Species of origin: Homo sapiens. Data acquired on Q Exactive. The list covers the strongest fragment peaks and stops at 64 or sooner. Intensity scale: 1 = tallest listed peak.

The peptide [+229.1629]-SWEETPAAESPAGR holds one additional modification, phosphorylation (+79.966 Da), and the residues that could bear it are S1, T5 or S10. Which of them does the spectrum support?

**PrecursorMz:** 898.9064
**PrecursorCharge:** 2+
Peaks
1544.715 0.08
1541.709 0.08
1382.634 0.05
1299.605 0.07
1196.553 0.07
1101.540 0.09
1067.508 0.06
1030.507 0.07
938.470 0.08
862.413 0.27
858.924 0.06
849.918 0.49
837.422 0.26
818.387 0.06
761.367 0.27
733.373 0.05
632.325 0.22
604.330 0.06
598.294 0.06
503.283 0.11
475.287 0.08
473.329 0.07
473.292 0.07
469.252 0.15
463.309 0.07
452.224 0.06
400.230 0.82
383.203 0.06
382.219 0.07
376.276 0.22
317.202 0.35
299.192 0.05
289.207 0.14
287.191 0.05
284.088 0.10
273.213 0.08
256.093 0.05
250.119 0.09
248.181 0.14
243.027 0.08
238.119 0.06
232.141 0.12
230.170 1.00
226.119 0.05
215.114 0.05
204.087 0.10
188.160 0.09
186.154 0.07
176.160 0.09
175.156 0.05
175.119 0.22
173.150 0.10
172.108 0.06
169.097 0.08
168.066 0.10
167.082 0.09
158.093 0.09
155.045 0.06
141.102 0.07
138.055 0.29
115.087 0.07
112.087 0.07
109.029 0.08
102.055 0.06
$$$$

ion(s): b5 at 862.413, b7 at 1030.507 and b8 at 1101.540 | fits: S10 | does not fit: T5. The evidence from b1 at 317.202, b4 at 761.367 and b5 at 862.413 fits S10 and not S1. Site: S10. Peptide: [+229.1629]-SWEETPAAES[+79.9663]PAGR.

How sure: 99%
Fragment matches: E immonium at 102.055 | R-NH3 immonium at 112.087 | int(PA-CO) at 141.102 | y1-NH3 at 158.093 | int(PA) at 169.097 | y1 at 175.119 | y2-NH3 at 215.114 | int(PAG) at 226.119 | cleaved tag at 230.170 | y2 at 232.141 | a1 at 289.207 | b1 at 317.202 | y4-H2O at 382.219 | y4-NH3 at 383.203 | y4 at 400.230 | y5-H3PO4 at 469.252 | a2 at 475.287 | b2 at 503.283 | y6-H3PO4 at 598.294 | a3 at 604.330 | b3 at 632.325 | a4 at 733.373 | b4 at 761.367 | y9-H3PO4 at 837.422 | prec-H3PO4(2+) at 849.918 | b5 at 862.413 | y10-H3PO4 at 938.470 | b7 at 1030.507 | y11-H3PO4 at 1067.508 | b8 at 1101.540 | y12-H3PO4 at 1196.553 | b10-H3PO4 at 1299.605 | y13-H3PO4 at 1382.634